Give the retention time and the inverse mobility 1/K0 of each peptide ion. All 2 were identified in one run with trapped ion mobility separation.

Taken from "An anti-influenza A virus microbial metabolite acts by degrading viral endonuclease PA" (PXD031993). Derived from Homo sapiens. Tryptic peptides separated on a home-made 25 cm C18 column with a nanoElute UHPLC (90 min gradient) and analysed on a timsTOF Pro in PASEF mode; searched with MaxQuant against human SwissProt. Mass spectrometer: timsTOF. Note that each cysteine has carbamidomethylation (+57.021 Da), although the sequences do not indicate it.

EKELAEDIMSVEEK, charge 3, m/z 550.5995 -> 1/K0 0.845, RT 41.3 min
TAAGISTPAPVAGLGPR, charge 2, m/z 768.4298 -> 1/K0 1.032, RT 44.8 min